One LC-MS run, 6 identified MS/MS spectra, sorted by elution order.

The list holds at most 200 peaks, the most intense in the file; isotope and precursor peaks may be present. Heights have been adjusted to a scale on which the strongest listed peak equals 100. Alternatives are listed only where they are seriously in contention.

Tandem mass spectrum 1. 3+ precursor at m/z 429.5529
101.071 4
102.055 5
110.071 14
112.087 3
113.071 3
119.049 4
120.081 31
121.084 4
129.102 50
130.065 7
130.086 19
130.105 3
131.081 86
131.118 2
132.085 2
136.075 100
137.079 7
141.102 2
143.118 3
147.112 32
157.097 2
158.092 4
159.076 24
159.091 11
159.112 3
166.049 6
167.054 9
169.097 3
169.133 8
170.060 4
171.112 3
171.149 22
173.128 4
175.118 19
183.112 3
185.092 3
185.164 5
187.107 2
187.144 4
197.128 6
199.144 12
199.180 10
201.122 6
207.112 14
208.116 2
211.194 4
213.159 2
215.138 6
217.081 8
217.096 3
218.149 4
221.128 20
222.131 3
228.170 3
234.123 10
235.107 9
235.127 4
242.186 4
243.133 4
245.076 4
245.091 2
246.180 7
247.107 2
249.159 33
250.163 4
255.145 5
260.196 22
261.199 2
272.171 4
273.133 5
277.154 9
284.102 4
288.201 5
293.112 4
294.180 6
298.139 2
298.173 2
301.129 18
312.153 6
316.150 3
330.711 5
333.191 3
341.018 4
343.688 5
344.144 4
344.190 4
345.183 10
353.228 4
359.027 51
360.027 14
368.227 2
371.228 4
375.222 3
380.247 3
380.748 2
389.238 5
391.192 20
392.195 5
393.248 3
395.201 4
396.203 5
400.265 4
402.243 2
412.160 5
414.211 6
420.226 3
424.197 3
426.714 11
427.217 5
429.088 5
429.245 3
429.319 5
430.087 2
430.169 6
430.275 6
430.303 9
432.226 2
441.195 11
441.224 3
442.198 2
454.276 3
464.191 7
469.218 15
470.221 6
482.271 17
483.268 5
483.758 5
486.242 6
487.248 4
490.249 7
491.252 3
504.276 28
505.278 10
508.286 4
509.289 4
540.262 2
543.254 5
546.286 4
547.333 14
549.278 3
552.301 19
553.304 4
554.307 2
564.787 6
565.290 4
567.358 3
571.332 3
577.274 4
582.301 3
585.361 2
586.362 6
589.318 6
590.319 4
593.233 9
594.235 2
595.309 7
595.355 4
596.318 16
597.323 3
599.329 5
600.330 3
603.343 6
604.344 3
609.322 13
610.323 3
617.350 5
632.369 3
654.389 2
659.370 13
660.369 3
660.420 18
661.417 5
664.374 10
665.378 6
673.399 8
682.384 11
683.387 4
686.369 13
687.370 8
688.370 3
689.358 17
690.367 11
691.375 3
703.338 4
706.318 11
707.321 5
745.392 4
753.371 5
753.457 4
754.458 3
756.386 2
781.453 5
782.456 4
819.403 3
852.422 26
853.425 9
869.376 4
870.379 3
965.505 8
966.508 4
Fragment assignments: 102.06: Imm-E; 110.07: Imm-H; 129.10: y1-H2O; 130.09: y1-NH3; 130.11: y1-H2O isotope; 131.08: a2; 132.09: a2 isotope; 136.08: Imm-Y; 137.08: Imm-Y isotope; 147.11: y1; 159.08: b2; 242.19: y2-H2O; 260.20: y2; 261.20: y2 isotope; 345.18: y5 2+; 371.23: y3-H2O; 389.24: y3; 412.16: HYE-H2O internal; 414.21: LYH internal; 426.71: y6 2+; 427.22: y6 2+ isotope; 430.17: HYE internal; 464.19: YHY internal; 543.25: HYEL internal; 552.30: y4; 553.30: y4 isotope; 554.31: y4 2nd isotope; 564.79: y8 2+; 565.29: y8 2+ isotope; 577.27: YLYH internal; 593.23: YHYE internal; 594.24: YHYE internal isotope; 689.36: y5; 690.37: y5 isotope; 691.38: y5 2nd isotope; 852.42: y6; 853.43: y6 isotope; 965.51: y7; 966.51: y7 isotope
First choice: SAYLYHYELK
Assignment confidence: 0.99
Calculated mass: 1285.6343 Da
Mass error: +2.0 ppm
From protein: Ras GTPase-activating-like protein IQGAP1 isoform X1 (LOC116297454, A0A6P8IA18)
Position in protein: 441-450
Order not fixed by the main ion series: S1-A2

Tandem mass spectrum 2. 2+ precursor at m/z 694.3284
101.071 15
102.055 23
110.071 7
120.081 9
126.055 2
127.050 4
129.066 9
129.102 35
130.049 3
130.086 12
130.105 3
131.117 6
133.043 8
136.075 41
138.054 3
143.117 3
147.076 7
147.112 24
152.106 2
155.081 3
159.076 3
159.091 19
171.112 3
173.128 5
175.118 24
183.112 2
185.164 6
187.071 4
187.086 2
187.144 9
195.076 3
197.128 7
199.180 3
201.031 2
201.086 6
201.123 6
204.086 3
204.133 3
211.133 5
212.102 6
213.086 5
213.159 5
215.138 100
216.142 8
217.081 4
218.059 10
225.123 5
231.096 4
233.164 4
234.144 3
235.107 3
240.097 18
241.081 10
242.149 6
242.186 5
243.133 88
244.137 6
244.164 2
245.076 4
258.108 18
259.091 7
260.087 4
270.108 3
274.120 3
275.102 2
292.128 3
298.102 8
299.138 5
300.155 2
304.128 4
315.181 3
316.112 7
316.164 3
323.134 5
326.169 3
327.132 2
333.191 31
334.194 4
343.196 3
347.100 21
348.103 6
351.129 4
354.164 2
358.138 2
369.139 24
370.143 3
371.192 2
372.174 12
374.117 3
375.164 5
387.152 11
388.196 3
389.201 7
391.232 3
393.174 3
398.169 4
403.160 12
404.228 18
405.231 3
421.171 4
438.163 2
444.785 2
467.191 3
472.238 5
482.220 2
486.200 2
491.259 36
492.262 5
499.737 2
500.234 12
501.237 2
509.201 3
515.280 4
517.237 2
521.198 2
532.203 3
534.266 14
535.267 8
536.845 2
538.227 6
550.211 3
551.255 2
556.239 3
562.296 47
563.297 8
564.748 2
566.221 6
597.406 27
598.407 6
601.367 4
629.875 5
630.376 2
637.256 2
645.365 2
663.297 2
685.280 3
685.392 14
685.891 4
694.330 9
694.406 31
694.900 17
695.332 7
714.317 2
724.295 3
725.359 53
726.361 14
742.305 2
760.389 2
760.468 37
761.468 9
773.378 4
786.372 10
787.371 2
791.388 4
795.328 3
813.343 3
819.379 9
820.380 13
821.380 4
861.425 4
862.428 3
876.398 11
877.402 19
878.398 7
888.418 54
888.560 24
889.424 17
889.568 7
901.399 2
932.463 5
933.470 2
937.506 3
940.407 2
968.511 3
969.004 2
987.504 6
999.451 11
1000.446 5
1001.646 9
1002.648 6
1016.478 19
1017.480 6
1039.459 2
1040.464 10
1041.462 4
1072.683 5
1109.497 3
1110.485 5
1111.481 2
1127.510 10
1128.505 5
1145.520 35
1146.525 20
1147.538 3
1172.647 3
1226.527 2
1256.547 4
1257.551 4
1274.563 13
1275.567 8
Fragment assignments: 101.07: Imm-Q; 102.06: Imm-E; 129.10: y1-H2O; 130.09: y1-NH3; 130.11: y1-H2O isotope; 136.08: Imm-Y; 147.11: y1; 159.08: AS internal; 159.09: Imm-W; 215.14: a2; 216.14: a2 isotope; 225.12: b2-H2O; 231.10: EE-CO internal; 235.11: YA internal; 240.10: EQ-H2O internal; 241.08: EE-H2O internal; 243.13: b2; 244.14: b2 isotope; 258.11: EQ internal; 259.09: EE internal; 292.13: QY internal; 299.14: YY-CO internal; 315.18: y2-H2O; 316.16: y2-NH3; 327.13: YY internal; 333.19: y2; 334.19: y2 isotope; 354.16: b3-H2O; 369.14: EEQ-H2O internal; 370.14: EEQ-H2O internal isotope; 372.17: b3; 387.15: EEQ internal; 393.17: YASA internal; 398.17: YYA internal; 403.16: EQY-H2O internal; 404.23: y3; 405.23: y3 isotope; 421.17: EQY internal; 472.24: a4; 482.22: b4-H2O; 491.26: y4; 492.26: y4 isotope; 499.74: y8-H2O 2+; 500.23: b4; 501.24: b4 isotope; 550.21: EEQY internal; 562.30: y5; 563.30: y5 isotope; 564.75: y9-NH3 2+; 663.30: b5; 694.33: precursor 2+; 725.36: y6; 726.36: y6 isotope; 888.42: y7; 889.42: y7 isotope; 999.45: y8-NH3; 1000.45: y8-NH3 isotope; 1016.48: y8; 1017.48: y8 isotope; 1127.51: y9-H2O; 1128.51: y9-H2O isotope; 1145.52: y9; 1146.53: y9 isotope; 1147.54: y9 2nd isotope; 1256.55: y10-H2O; 1257.55: y10-H2O isotope; 1274.56: y10; 1275.57: y10 isotope
First choice: LEEQYYASAWK
Assignment confidence: 0.99
Calculated mass: 1386.6456 Da
Mass error: -2.4 ppm
From protein: Uncharacterized protein LOC116306425 isoform X1 (LOC116306425, A0A6P8IYU9)
Position in protein: 1186-1196
Order not fixed by the main ion series: none

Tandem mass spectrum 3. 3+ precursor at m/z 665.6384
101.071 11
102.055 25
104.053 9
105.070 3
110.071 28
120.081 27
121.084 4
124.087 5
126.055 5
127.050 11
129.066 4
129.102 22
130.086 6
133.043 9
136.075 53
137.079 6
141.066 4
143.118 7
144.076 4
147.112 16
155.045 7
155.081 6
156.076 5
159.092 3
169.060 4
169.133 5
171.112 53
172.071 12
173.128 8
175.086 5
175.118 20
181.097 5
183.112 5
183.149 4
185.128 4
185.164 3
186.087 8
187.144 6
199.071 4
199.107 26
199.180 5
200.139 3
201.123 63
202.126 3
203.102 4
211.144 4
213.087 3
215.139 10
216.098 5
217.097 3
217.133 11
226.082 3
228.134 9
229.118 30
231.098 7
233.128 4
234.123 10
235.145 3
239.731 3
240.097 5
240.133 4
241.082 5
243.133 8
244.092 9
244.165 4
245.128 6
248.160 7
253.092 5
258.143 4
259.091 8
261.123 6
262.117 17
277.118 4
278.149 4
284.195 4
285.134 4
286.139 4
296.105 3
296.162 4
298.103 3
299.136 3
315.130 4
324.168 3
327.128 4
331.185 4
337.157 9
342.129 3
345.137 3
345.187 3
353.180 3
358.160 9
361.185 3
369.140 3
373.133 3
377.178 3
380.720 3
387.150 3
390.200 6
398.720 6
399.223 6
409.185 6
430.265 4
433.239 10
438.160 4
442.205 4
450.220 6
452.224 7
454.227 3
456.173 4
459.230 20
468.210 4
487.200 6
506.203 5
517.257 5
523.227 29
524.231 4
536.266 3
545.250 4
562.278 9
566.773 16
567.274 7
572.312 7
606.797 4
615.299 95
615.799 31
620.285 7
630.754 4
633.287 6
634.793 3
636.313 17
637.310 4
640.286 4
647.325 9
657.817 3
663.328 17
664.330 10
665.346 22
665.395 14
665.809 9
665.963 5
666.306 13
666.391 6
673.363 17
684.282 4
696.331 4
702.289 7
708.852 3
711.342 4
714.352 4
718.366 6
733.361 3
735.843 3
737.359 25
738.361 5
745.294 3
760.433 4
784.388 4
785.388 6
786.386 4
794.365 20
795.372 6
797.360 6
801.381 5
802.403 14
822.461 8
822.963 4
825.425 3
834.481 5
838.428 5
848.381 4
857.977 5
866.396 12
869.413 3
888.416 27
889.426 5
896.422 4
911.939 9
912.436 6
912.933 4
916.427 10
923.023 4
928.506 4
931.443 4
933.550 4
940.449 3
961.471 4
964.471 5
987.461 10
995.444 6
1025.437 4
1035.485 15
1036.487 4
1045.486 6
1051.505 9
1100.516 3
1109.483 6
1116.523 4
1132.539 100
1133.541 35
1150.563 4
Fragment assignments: 101.07: Imm-Q; 102.06: Imm-E; 104.05: Imm-M; 175.12: y1; 201.12: a2; 202.13: a2 isotope; 229.12: b2; 262.12: y4 2+; 315.13: ANE internal; 327.13: EQS-H2O internal; 345.14: EQS internal; 345.19: y3-CH4SO; 358.16: b3; 369.14: EEQ-H2O internal; 373.13: NEE internal; 387.15: EEQ internal; 409.19: y3; 459.23: y4-CH4SO; 487.20: b4; 506.20: y4-NH3; 523.23: y4; 524.23: y4 isotope; 572.31: y5-CH4SO; 636.31: y5; 673.36: y6-CH4SO; 684.28: b6-H2O; 702.29: b6; 737.36: y6; 738.36: y6 isotope; 797.36: b7-H2O; 802.40: y7-CH4SO; 866.40: y7; 931.44: y8-CH4SO; 995.44: y8; 1045.49: y9-CH4SO; 1109.48: y9; 1116.52: y10-CH4SO
First choice: DLEEQSLANEETINSM[Oxidation]R
Assignment confidence: 0.99
Calculated mass: 1993.8899 Da
Mass error: +1.8 ppm
From protein: Myosin heavy chain, striated muscle-like isoform X1 (LOC116299520, A0A6P8IE54)
Position in protein: 1167-1183
Order not fixed by the main ion series: D1-L2, Q5-S6, L7-A8, S15-M16
Likely interfering peptide: TPPFSSYVYNR, charge 2, m/z 665.83; its peaks: 199.11: b2; 296.16: b3; 452.22: y3; 714.35: y5; 801.38: y6; 888.42: y7; 1035.49: y8; 1132.54: y9

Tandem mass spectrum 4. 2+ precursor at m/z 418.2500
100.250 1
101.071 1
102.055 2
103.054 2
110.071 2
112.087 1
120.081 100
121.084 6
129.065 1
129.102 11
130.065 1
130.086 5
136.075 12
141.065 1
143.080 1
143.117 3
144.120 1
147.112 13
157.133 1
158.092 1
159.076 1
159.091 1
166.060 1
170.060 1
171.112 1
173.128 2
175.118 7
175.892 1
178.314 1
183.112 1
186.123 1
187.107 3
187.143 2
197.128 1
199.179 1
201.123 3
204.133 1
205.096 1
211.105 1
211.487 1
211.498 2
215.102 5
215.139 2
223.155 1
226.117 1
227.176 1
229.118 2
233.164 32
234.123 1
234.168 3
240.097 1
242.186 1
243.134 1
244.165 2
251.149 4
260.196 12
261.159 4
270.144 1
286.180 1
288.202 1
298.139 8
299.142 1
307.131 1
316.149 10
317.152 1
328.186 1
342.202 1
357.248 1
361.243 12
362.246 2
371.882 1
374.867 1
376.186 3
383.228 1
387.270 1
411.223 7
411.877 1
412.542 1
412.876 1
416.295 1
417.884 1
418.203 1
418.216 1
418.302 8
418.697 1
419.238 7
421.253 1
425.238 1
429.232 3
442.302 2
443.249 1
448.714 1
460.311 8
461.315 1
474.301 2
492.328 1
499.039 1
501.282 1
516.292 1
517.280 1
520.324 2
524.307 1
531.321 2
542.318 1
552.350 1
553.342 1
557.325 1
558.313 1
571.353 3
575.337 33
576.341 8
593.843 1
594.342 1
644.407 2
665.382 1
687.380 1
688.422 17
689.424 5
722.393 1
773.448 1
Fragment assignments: 120.08: Imm-F; 121.08: Imm-F isotope; 129.10: y1-H2O; 130.09: y1-NH3; 147.11: y1; 173.13: VT-CO internal; 183.11: VT-H2O internal; 187.11: DV-CO internal; 187.14: TL-CO internal; 197.13: TL-H2O internal; 201.12: VT internal; 215.10: DV internal; 215.14: TL internal; 229.12: LD internal; 233.16: a2; 234.17: a2 isotope; 242.19: y2-H2O; 260.20: y2; 261.16: b2; 298.14: DVT-H2O internal; 299.14: DVT-H2O internal isotope; 316.15: DVT internal; 317.15: DVT internal isotope; 328.19: LDV internal; 361.24: y3; 362.25: y3 isotope; 376.19: b3; 429.23: LDVT internal; 442.30: y4-H2O; 460.31: y4; 461.32: y4 isotope; 557.33: y5-H2O; 558.31: y5-NH3; 575.34: y5; 576.34: y5 isotope; 688.42: y6; 689.42: y6 isotope
First choice: FLDVTLK
Assignment confidence: 0.99
Calculated mass: 834.4851 Da
Mass error: +0.4 ppm
From protein: CTP synthase (LOC116308857, A0A6P8J554)
Position in protein: 77-83
Order not fixed by the main ion series: none

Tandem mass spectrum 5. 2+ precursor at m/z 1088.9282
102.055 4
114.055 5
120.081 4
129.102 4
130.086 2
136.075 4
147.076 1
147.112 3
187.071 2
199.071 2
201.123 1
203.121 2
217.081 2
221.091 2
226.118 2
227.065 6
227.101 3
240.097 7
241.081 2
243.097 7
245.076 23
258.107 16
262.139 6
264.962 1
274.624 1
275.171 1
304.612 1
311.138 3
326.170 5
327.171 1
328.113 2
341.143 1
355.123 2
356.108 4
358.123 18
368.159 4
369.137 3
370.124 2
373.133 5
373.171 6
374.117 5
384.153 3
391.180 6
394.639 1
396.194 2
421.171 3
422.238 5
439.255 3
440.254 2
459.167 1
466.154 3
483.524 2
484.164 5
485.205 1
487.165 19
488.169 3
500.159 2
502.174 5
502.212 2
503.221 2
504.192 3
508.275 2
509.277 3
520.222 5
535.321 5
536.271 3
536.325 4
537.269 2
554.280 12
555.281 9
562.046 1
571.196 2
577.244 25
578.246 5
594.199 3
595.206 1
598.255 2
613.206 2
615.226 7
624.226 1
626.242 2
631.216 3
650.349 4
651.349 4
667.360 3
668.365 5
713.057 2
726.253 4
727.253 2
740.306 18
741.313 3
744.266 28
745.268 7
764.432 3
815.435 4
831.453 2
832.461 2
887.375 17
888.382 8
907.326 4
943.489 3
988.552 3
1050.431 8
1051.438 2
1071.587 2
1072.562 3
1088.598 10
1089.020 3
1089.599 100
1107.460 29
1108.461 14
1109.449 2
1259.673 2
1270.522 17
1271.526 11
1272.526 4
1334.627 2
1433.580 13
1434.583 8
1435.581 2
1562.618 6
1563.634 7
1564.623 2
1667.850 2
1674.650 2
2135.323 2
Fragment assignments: 102.06: Imm-E; 114.06: b1; 120.08: Imm-F; 129.10: y1-H2O; 130.09: y1-NH3; 136.08: Imm-Y; 147.11: y1; 187.07: GE internal; 217.08: ED-CO internal; 221.09: YG internal; 227.07: ED-H2O internal; 240.10: EQ-H2O internal; 243.10: b2; 245.08: ED internal; 258.11: EQ internal; 262.14: y2; 311.14: YF internal; 355.12: DEQ-H2O internal; 356.11: EDE-H2O internal; 358.12: b3; 368.16: GYF internal; 373.13: DEQ internal; 373.17: y3-H2O; 374.12: EDE internal; 384.15: YYG internal; 391.18: y3; 421.17: QEY internal; 459.17: a4; 487.17: b4; 488.17: b4 isotope; 502.17: EDEQ internal; 502.21: y4-H2O; 520.22: y4; 577.24: y5; 578.25: y5 isotope; 615.23: b5; 726.25: b6-H2O; 727.25: b6-H2O isotope; 740.31: y6; 741.31: y6 isotope; 744.27: b6; 745.27: b6 isotope; 887.38: y7; 888.38: y7 isotope; 907.33: b7; 1050.43: y8; 1051.44: y8 isotope; 1107.46: y9; 1108.46: y9 isotope; 1270.52: y10; 1271.53: y10 isotope; 1272.53: y10 2nd isotope; 1433.58: y11; 1434.58: y11 isotope; 1435.58: y11 2nd isotope; 1562.62: y12; 1563.63: y12 isotope
First choice: [Acetyl]-AEDEQEYYGYFYGEEDK
Assignment confidence: 0.99
Calculated mass: 2175.8433 Da
Mass error: -0.7 ppm
From protein: Alpha-actinin-1-like (LOC116297027, A0A6P8HXB0)
Position in protein: 2-18
Order not fixed by the main ion series: none

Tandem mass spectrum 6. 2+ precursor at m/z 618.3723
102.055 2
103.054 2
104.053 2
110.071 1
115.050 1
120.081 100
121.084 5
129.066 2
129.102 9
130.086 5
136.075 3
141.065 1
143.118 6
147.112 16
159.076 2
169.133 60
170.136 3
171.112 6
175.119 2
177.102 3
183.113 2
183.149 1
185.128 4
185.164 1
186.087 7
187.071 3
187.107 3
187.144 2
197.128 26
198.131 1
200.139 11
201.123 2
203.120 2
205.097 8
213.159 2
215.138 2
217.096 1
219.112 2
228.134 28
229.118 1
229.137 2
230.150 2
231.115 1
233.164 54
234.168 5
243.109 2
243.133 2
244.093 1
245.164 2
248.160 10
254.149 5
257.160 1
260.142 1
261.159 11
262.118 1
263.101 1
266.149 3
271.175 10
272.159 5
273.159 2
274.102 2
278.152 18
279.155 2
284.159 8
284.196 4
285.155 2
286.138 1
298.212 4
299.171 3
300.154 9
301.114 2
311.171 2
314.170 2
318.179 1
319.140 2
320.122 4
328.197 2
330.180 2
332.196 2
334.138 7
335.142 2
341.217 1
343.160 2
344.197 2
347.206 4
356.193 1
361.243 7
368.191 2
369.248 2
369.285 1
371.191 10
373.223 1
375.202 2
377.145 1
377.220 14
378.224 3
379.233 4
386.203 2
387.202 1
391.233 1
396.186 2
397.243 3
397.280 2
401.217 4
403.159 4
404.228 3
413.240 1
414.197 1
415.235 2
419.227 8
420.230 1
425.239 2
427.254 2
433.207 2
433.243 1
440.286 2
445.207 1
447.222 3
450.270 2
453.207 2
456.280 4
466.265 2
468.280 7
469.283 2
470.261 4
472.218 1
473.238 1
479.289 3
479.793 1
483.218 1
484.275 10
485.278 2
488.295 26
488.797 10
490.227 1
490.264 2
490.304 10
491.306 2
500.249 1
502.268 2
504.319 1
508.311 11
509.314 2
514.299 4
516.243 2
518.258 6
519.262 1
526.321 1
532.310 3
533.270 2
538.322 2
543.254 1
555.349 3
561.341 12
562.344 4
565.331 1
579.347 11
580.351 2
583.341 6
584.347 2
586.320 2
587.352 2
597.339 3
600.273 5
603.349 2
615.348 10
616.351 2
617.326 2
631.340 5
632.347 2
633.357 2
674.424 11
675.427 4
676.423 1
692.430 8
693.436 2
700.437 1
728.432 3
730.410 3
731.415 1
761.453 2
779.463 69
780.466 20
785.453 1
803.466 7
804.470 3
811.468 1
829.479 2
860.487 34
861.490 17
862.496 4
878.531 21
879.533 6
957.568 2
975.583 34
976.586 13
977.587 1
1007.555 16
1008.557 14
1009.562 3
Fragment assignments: 120.08: Imm-F; 121.08: Imm-F isotope; 129.10: y1-H2O; 130.09: y1-NH3; 147.11: y1; 169.13: PV-CO internal; 170.14: PV-CO internal isotope; 183.11: SL-H2O internal; 185.13: LA internal; 187.11: VS internal; 187.14: LT-CO internal; 197.13: PV internal; 198.13: PV internal isotope; 201.12: SL internal; 215.14: LT internal; 219.11: AF internal; 230.15: y2-H2O; 233.16: a2; 234.17: a2 isotope; 248.16: y2; 254.15: SLA-H2O internal; 261.16: b2; 266.15: PVS-H2O internal; 272.16: SLA internal; 284.16: PVS internal; 332.20: LAF internal; 361.24: y3; 397.24: LPVS internal; 419.23: SLAF internal; 420.23: SLAF internal isotope; 433.24: AFLT internal; 468.28: PVSLA internal; 469.28: PVSLA internal isotope; 479.29: y9-H2O 2+; 479.79: y9-H2O 2+ isotope; 488.30: y9 2+; 488.80: y9 2+ isotope; 490.30: y4-H2O; 491.31: y4-H2O isotope; 508.31: y4; 509.31: y4 isotope; 561.34: y5-H2O; 562.34: y5-H2O isotope; 579.35: y5; 580.35: y5 isotope; 615.35: PVSLAF internal; 616.35: PVSLAF internal isotope; 674.42: y6-H2O; 675.43: y6-H2O isotope; 692.43: y6; 693.44: y6 isotope; 700.44: a7; 728.43: b7; 761.45: y7-H2O; 779.46: y7; 780.47: y7 isotope; 878.53: y8; 879.53: y8 isotope; 957.57: y9-H2O; 975.58: y9; 976.59: y9 isotope; 977.59: y9 2nd isotope
First choice: FLPVSLAFLTK
Assignment confidence: 0.99
Calculated mass: 1234.7325 Da
Mass error: -2.0 ppm
From protein: Protein scribble homolog (LOC116293185, A0A6P8HJ82)
Position in protein: 165-175
Order not fixed by the main ion series: F1-L2

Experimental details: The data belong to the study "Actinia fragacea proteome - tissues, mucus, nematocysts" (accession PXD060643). The sample under study is from Actinia fragacea. Recorded for this sample: material: nematocysts; extract: SDT buffer protein extract, trypsin digest. The digesting enzyme was trypsin. The instrument was Q Exactive HF.